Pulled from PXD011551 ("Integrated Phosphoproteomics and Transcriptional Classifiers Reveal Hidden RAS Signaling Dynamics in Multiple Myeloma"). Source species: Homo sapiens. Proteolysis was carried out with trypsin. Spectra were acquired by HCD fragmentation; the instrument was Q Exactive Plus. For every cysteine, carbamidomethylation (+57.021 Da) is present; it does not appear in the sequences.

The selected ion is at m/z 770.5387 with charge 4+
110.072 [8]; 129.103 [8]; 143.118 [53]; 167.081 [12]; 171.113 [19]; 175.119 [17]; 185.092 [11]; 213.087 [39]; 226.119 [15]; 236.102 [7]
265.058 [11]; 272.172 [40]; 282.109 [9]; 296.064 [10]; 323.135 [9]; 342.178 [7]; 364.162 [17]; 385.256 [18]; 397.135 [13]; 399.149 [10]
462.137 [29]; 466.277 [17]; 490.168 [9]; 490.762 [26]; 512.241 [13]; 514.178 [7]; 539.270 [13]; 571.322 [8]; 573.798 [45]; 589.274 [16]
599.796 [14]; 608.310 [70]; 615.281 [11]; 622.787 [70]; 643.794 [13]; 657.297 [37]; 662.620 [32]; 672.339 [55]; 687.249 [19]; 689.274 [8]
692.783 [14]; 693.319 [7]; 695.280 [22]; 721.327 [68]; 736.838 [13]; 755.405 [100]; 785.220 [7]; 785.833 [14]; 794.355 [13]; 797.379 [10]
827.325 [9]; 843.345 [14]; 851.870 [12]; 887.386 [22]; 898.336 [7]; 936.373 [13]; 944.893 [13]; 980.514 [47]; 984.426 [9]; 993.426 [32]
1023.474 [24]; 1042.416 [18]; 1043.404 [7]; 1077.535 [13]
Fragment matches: 175.119 [y1 +R] | 466.277 [y3 +KY] | 797.379 [y6 +SED] | 1023.474 [y8 +PE] | 512.241 [y8++] | 692.783 [y11++ +GHS[+79.9663]] | 785.833 [y13++ +SV] | 843.345 [y14++ +D] | 936.373 [y16++ +AD] | 1042.416 [y18++ +PD] | 695.280 [y18+++] | 171.113 [b2 +GL] | 342.178 [b4 +NG] | 693.319 [y5-NH3] | 615.281 [y10-H3PO4++] | 643.794 [y11-H3PO4++] | 736.838 [y13-H3PO4++] | 794.355 [y14-H3PO4++] | 851.870 [y15-H3PO4++] | 887.386 [y16-H3PO4++] | 944.893 [y17-H3PO4++] | 993.426 [y18-H3PO4++] | 898.336 [b9-H3PO4] | 143.118 [a2] | 399.149 [int(DPDA)] | 514.178 [int(PDADD)] | 110.072 [imm. H]
Leading candidate: GLNGCDS[+79.9663]PDPDADDSVGHS[+79.9663]PESEDKYR
Estimated probability: 0.99
Alternatives: none in contention
Molecular formula: C117H177N35O57P2S; Calculated monoisotopic mass: 3078.1223 Da; Precursor mass error: +1.1 ppm; Intensity explained: 31%; Cleavages seen: 11 of 26; Protein: Myocyte-specific enhancer factor 2C (MEF2C, Q06413); Protein positions: 92-118; Organism: Homo sapiens; Measured neutral mass: 3078.126 Da; Order taken from the database: G1-L2, N3-G4, C5-D9, P10-D11, A12-D13, S15-V16, G17-S19, P20-E21, S22-D24, K25-Y26